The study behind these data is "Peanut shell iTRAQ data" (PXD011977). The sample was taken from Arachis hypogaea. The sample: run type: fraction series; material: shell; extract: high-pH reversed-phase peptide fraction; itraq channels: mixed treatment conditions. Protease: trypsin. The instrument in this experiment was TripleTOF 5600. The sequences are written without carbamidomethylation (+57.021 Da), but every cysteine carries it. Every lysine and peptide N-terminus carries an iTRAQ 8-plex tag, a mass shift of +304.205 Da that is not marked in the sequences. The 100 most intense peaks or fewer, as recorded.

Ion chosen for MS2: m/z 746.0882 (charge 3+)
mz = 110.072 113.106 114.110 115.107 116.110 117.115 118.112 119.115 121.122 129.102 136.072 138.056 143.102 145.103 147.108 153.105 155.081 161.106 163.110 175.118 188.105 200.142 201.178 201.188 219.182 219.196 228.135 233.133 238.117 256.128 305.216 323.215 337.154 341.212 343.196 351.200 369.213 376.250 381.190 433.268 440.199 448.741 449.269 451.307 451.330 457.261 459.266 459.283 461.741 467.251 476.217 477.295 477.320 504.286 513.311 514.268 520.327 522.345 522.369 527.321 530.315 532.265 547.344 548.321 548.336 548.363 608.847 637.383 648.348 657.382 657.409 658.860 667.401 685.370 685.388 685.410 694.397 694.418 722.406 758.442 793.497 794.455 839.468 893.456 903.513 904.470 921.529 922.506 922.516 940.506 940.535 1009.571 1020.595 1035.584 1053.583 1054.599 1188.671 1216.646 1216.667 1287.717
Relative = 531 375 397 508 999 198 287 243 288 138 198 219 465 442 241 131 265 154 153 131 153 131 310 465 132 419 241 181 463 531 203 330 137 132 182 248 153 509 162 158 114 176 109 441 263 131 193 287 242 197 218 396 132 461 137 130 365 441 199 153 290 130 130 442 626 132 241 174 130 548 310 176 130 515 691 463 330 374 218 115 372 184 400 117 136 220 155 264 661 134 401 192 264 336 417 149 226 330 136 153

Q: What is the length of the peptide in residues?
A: It contains 16 residues.

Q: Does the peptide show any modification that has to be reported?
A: No, none to report.

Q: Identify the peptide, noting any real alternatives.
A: ATAHPGTIYVQVGDAK [very high]

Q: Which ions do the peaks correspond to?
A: y2+ 522.345, y3+ 637.383, y4+ 694.397, y6+ 921.529, y7+ 1020.595, b1+ 376.250, b2+ 477.295, b3+ 548.336, b4+ 685.388, b4++ 343.196, b6+ 839.468, b7+ 940.506, b8+ 1053.583, b9+ 1216.667, b11++ 722.406, b15++ 893.456, y6-H2O+ 903.513, b2-H2O+ 459.283, b3-H2O+ 530.315, b7-H2O+ 922.506, b8-H2O+ 1035.584, a9+ 1188.671, PGT-H2O internal 238.117, PGT internal 256.128, PGTI internal 369.213, H immonium 110.072, Y immonium 136.072, reporter 113.106, reporter 114.110, reporter 115.107, reporter 116.110, reporter 117.115, reporter 118.112, reporter 119.115, reporter 121.122

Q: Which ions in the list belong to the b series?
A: b1, b2, b3, b4, b6, b7, b8, b9, b11 and b15.

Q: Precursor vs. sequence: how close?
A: The mass error is -2.0 ppm, as the calculated m/z is 746.0897.

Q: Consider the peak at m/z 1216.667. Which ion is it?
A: Peak m/z 1216.667 -> b9+: the first 9 residues (ATAHPGTIY), charge 1+.

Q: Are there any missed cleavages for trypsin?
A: No.